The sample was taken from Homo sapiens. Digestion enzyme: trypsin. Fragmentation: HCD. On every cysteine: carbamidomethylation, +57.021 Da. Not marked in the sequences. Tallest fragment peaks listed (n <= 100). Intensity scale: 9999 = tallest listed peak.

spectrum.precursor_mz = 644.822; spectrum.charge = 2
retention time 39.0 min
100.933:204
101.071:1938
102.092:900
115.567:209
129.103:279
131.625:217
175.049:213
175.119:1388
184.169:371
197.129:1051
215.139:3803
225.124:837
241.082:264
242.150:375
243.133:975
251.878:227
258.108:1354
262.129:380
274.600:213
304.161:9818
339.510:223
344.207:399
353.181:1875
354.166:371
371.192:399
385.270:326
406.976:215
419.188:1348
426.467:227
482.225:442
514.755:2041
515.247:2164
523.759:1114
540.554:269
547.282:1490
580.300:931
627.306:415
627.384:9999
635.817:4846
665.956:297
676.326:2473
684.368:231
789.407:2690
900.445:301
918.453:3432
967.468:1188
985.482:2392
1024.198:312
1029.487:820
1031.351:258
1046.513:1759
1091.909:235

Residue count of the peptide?
It has 10 residues.

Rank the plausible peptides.
Q(deam)LQELEKDER - near certain, 99%

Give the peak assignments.
immonium Q at 101.071, y1 at 175.119, a2 at 215.139, b2-H2O at 225.124, int LQ at 242.150, b2 at 243.133, int QE at 258.108, y2 at 304.161, b3-H2O at 353.181, b3-NH3 at 354.166, b3 at 371.192, y3 at 419.188, b4-H2O at 482.225, y8-H2O 2+ at 514.755, y8-NH3 2+ at 515.247, y8 2+ at 523.759, y4 at 547.282, y9 2+ at 580.300, p-H2O 2+ at 635.817, y5 at 676.326, y6 at 789.407, y7-H2O at 900.445, y7 at 918.453, b8-H2O at 967.468, b8 at 985.482, y8-NH3 at 1029.487, y8 at 1046.513

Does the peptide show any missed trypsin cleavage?
Total missed: 1 (after K7).